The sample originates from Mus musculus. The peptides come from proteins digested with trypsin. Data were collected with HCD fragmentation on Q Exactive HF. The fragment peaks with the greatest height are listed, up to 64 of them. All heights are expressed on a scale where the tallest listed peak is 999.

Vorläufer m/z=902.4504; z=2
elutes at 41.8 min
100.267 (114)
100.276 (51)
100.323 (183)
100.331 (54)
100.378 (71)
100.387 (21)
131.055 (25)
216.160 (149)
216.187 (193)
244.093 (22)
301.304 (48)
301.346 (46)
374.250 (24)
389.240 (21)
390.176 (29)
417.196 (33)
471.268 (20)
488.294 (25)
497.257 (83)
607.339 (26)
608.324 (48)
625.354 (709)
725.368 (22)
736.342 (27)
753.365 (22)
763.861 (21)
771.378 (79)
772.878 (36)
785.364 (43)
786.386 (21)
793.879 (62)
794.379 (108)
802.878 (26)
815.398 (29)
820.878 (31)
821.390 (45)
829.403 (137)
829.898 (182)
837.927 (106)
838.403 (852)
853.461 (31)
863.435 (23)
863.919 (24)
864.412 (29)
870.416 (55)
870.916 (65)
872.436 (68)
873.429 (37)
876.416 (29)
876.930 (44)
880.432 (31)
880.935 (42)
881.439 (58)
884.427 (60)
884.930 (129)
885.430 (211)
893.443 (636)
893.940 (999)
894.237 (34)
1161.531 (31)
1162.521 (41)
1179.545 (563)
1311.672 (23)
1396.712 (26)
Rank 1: ENFSCLTRLDHNRAK (prob. 99%)
Modified residues: none; Calculated mass: 1802.8846 Da; Precursor error: +0.9 ppm; Share of listed intensity explained: 54%; Protein match: Malate dehydrogenase, cytoplasmic (Mdh1, P14152); Protein's organism: Mus musculus
Ions assigned:
100.267 (114) ?
100.276 (51) ?
100.323 (183) ?
100.331 (54) ?
100.378 (71) ?
100.387 (21) ?
131.055 (25) ?
216.160 (149) ?
216.187 (193) ?
244.093 (22) b2
301.304 (48) ?
301.346 (46) ?
374.250 (24) y3
389.240 (21) ?
390.176 (29) ?
417.196 (33) ?
471.268 (20) y4-17
488.294 (25) y4
497.257 (83) ?
607.339 (26) ?
608.324 (48) y5-17
625.354 (709) y5
725.368 (22) ?
736.342 (27) ?
753.365 (22) ?
763.861 (21) ?
771.378 (79) ?
772.878 (36) ?
785.364 (43) b13-17^2
786.386 (21) ?
793.879 (62) b13^2
794.379 (108) b13^2 isotope
802.878 (26) ?
815.398 (29) ?
820.878 (31) b14-17^2
821.390 (45) ?
829.403 (137) b14^2
829.898 (182) b14^2 isotope
837.927 (106) y14^2
838.403 (852) ?
853.461 (31) y7
863.435 (23) ?
863.919 (24) ?
864.412 (29) ?
870.416 (55) ?
870.916 (65) ?
872.436 (68) ?
873.429 (37) ?
876.416 (29) ?
876.930 (44) ?
880.432 (31) ?
880.935 (42) ?
881.439 (58) ?
884.427 (60) ?
884.930 (129) ?
885.430 (211) ?
893.443 (636) precursor-18^2
893.940 (999) precursor-17^2
894.237 (34) ?
1161.531 (31) b10-18
1162.521 (41) b10-17
1179.545 (563) b10
1311.672 (23) ?
1396.712 (26) y12-17